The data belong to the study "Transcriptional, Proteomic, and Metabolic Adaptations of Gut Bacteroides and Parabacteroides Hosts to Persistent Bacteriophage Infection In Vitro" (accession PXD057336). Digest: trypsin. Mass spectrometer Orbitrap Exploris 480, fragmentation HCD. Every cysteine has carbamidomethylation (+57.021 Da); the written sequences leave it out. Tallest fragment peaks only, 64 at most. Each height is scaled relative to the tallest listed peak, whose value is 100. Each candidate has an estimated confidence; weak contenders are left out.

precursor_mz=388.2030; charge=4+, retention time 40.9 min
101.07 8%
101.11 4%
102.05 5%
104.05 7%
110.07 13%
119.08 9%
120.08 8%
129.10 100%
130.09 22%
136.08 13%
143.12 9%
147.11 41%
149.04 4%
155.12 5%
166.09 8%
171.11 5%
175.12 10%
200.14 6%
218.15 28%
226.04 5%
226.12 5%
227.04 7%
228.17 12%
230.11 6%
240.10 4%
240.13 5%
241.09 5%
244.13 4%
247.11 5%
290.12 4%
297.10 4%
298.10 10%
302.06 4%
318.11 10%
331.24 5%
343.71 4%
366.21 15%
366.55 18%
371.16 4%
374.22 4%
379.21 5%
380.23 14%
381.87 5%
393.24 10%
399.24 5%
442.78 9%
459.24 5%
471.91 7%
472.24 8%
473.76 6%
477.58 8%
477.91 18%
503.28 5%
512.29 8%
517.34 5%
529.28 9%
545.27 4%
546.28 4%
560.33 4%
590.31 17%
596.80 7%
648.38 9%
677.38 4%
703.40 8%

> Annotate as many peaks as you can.
147.11  y_1
218.15  y_2
331.24  y_3
503.28  y_5
590.31  y_6
703.40  y_7
473.76  y_9²⁺
596.80  y_11²⁺
230.11  b_2
129.10  y_1-H2O
130.09  y_1-NH3
200.14  y_2-H2O
101.07  immonium Q
101.11  immonium K
104.05  immonium M

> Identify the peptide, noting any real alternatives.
{"TQKDMDKLSN(deam)GLAK": "95%"}

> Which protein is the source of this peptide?
Elongation factor G (fusA, Q8A474, Bacteroides thetaiotaomicron), residues 420 to 433; the same sequence is also encoded elsewhere (other genes: 3).

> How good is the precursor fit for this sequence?
Since the calculated m/z is 388.2027, the error works out to +0.7 ppm.

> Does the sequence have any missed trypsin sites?
2: after K3 and K7.

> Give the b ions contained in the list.
b2.